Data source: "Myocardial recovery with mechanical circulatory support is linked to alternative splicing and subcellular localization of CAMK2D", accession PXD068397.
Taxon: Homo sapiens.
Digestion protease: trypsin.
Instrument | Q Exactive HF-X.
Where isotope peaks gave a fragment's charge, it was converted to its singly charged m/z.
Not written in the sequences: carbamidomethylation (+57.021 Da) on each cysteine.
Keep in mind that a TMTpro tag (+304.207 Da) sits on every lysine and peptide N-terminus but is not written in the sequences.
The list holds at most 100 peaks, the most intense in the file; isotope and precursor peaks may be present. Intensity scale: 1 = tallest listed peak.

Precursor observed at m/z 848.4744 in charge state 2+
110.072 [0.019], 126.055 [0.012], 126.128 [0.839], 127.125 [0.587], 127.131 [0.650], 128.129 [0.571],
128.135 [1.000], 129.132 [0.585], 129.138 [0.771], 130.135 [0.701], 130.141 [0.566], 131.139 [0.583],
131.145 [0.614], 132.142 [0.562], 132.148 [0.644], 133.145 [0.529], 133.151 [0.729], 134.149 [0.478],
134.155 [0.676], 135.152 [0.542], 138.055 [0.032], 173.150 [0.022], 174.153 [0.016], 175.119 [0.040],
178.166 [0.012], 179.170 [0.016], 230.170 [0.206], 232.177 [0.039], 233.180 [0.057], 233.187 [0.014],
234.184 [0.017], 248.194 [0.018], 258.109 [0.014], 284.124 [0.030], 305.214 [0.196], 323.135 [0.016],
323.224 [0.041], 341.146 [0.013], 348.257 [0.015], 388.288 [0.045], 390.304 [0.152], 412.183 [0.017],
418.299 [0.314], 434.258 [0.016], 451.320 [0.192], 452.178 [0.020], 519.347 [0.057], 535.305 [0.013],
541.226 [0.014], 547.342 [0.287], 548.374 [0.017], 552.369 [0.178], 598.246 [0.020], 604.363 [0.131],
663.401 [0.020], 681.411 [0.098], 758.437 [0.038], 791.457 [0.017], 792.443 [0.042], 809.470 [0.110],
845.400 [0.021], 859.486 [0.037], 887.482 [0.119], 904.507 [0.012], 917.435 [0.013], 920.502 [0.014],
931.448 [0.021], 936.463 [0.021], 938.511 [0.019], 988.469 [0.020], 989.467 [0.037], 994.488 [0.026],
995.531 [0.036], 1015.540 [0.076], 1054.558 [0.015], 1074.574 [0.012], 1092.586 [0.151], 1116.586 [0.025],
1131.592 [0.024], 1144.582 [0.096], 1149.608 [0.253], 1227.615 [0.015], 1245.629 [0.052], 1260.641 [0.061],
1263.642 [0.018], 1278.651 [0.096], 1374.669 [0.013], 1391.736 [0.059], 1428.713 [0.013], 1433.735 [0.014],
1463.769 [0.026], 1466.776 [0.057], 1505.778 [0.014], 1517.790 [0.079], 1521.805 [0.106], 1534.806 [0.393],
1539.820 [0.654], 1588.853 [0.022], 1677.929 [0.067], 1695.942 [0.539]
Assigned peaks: 451.320 y1 +K, 552.369 y2 +T, 681.411 y3 +E, 809.470 y4 +Q, 938.511 y5 +E, 995.531 y6 +G, 1092.586 y7 +P, 1149.608 y8 +G, 1278.651 y9 +E, 418.299 b1 +L, 547.342 b2 +E, 604.363 b3 +G, 758.437 b5 +PG, 887.482 b6 +E, 1015.540 b7 +Q, 1144.582 b8 +E, 1245.629 b9 +T, 663.401 y3-H2O, 791.457 y4-H2O, 792.443 y4-NH3, 920.502 y5-H2O, 1074.574 y7-H2O, 1131.592 y8-H2O, 1260.641 y9-H2O, 1227.615 b9-H2O, 390.304 a1, 519.347 a2, 859.486 a6, 1116.586 a8, 1695.942 precursor, 258.109 internal-EQ, 284.124 internal-EGP, 341.146 internal-EGPG, 412.183 internal-PGEQ, 541.226 internal-PGEQE, 305.214 tag ion, 126.128 reporter, 127.125 reporter, 127.131 reporter, 128.129 reporter, 128.135 reporter, 129.132 reporter, 129.138 reporter, 130.135 reporter, 130.141 reporter, 131.139 reporter, 131.145 reporter, 132.142 reporter, 132.148 reporter, 133.145 reporter, 133.151 reporter, 134.149 reporter, 134.155 reporter, 135.152 reporter
ID: LEGPGEQETK
Posterior probability: 0.99
PTMs: only the fixed ones
Calculated monoisotopic mass: 1694.9336 Da
Matched intensity: 86%
Bonds covered: 9 of 9
Protein's organism: Homo sapiens